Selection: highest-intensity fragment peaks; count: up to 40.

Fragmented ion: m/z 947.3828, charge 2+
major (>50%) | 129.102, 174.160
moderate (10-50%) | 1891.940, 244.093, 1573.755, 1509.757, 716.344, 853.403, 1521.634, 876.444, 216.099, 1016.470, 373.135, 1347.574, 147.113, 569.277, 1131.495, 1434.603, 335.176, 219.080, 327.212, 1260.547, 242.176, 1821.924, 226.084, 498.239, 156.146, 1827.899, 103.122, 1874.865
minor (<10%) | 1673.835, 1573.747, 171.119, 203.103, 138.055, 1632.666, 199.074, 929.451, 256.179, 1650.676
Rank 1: NEESSSEDYHFAYGMK (confidence 0.99)
Chemical formula: C81H112N20O31S
Precursor error: -0.7 ppm
Matched intensity: 53%
Bonds covered: 13 of 15
Measured neutral mass: 1892.751 Da
Order taken from the database: N1-E2, G14-M15
Fragment annotation: y1-18 (129.102), y1 (147.113), a2 (216.099), b2-18 (226.084), b2 (244.093), y3 (335.176), b3 (373.135), y4 (498.239), y5 (569.277), y6 (716.344), y7 (853.403), y8 (1016.470), y9 (1131.495), y10 (1260.547), y11 (1347.574), y12 (1434.603), y13 (1521.634), y14-18 (1632.666), y14 (1650.676)

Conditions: The protein sample was treated with trypsin for digestion.